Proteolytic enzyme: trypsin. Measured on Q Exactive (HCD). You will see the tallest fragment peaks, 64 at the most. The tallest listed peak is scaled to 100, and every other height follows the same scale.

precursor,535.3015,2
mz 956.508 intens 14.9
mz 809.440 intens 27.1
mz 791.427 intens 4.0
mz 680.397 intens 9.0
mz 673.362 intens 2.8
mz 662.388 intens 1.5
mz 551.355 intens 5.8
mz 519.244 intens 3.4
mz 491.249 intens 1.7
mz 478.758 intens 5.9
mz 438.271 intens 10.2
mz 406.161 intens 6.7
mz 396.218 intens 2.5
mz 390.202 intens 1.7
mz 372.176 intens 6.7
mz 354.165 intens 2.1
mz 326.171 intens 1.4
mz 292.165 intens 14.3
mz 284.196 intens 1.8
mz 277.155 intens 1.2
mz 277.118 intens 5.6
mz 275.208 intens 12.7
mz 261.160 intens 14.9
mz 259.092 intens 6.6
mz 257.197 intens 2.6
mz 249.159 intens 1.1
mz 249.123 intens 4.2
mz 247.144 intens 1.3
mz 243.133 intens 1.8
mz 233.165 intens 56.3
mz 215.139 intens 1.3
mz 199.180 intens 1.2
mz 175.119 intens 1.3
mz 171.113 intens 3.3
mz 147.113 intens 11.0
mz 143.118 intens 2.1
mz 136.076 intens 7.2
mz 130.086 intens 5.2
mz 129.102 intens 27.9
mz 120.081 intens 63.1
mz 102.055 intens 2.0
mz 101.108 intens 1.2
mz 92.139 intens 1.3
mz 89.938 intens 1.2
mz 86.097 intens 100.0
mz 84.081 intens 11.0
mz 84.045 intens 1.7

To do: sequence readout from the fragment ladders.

With m/z 535.3015 and charge 2+, the precursor has a neutral mass of 1068.588 Da.

y-ion ladder, read starting at the C-terminus, from H2O plus a proton (19.018):
y1 147.113: +128.095 = K
y2 275.208: +128.095 = K
y3 438.271: +163.063 = Y
y4 551.355: +113.084 = L/I
y5 680.397: +129.042 = E
y6 809.440: +129.043 = E
y7 956.508: +147.068 = F
Going from the last y ion to the whole peptide (MH+): 113.09 = L/I

b-ion series, N-terminus onward, starting at 1.007 (a proton):
b2 261.160: +260.153 = a gap that may be F + L/I (this step gives no order)
b3 390.202: +129.042 = E
b4 519.244: +129.042 = E

Peptide matched to the spectrum: LFEEIYKK, computed mass 1068.586 Da. The steps do not tell L from I, so the letters chosen there are not shown by the ladders.

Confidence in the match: secure
Peaks accounted for: 84.045 (E-H2O immonium), 84.081 (K-NH3 immonium), 86.097 (L/I immonium), 101.108 (K immonium), 102.055 (E immonium), 120.081 (F immonium), 129.102 (y1-H2O), 130.086 (y1-NH3), 136.076 (Y immonium), 147.113 (y1), 215.139 (int. EI-CO), 233.165 (a2), 243.133 (int. EI), 249.123 (int. FE-CO), 249.159 (int. IY-CO), 257.197 (y2-H2O), 259.092 (int. EE), 261.160 (b2), 275.208 (y2), 277.118 (int. FE), 277.155 (int. IY), 292.165 (int. YK), 354.165 (int. EEI-H2O), 372.176 (int. EEI), 390.202 (b3), 396.218 (y6-H2O++), 406.161 (int. FEE), 438.271 (y3), 478.758 (y7++), 491.249 (a4), 519.244 (b4), 551.355 (y4), 662.388 (y5-H2O), 680.397 (y5), 791.427 (y6-H2O), 809.440 (y6), 956.508 (y7)